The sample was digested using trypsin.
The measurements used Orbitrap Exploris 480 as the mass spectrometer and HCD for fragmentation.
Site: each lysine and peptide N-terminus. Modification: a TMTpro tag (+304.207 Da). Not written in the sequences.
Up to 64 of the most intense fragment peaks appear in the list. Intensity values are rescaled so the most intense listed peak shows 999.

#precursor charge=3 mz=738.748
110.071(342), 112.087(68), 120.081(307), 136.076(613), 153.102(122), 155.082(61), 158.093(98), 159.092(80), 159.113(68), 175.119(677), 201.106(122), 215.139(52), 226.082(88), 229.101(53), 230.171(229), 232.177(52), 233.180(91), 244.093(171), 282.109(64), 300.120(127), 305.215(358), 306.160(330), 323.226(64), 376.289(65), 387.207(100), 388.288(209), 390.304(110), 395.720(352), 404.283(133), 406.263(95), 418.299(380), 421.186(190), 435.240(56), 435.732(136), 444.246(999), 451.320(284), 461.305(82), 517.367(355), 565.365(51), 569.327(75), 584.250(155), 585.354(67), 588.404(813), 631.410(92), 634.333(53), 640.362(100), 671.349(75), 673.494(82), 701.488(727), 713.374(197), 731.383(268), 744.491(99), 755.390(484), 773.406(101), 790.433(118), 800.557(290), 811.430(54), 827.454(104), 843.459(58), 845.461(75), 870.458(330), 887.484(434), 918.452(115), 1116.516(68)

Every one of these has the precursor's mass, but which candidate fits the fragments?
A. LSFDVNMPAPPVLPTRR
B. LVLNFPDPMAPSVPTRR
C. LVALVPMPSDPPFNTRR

C - LVALVPMPSDPPFNTRR.

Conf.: 99%
Marked peaks: 112.087 = imm R-NH3 | 120.081 = imm F | 158.093 = y1-NH3 | 175.119 = y1 | 201.106 = int. PM-CO | 229.101 = int. PM | 282.109 = int. PSD-H2O | 300.120 = int. PSD | 305.215 = intact tag | 387.207 = y6-NH3++ | 390.304 = a1 | 395.720 = y6++ | 418.299 = b1 | 435.240 = y7-H2O++ | 435.732 = y7-NH3++ | 444.246 = y7++ | 517.367 = b2 | 588.404 = b3 | 673.494 = a4 | 701.488 = b4 | 713.374 = int. PPFNTR | 773.406 = y6-NH3 | 790.433 = y6 | 800.557 = b5 | 870.458 = y7-NH3 | 887.484 = y7